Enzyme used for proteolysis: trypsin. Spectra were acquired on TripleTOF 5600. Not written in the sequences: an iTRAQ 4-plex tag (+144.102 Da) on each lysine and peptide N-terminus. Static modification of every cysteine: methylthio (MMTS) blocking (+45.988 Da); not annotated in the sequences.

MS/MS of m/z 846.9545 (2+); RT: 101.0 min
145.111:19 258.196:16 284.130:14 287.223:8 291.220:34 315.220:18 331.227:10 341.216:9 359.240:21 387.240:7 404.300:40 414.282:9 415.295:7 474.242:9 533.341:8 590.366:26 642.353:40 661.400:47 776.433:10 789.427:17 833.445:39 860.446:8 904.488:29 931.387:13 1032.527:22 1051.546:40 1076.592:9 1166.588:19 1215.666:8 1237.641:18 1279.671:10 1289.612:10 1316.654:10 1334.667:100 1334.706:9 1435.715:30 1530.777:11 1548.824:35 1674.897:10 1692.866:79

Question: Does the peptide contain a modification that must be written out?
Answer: No modification to report.

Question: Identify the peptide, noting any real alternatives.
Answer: LTPADFAGDAGELK (99%)

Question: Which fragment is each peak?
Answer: y(1) 291.220 | y(2) 404.300 | y(3) 533.341 | y(4) 590.366 | y(5) 661.400 | y(6) 776.433 | y(7) 833.445 | y(8) 904.488 | y(9) 1051.546 | y(10) 1166.588 | y(11) 1237.641 | y(12) 1334.667 | y(13) 1435.715 | b(1) 258.196 | b(2) 359.240 | b(5) 642.353 | b(6) 789.427 | b(7) 860.446 | b(9) 1032.527 | b(12) 1289.612 | y(12)-H2O 1316.654 | whole tag 145.111

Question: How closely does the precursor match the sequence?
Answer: The theoretical value, m/z 846.9560, yields a relative error of -1.7 ppm.

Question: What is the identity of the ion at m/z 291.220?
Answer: Peak m/z 291.220 -> y(1): the last residue (K), charge 1+.

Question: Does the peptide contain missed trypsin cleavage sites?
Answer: No.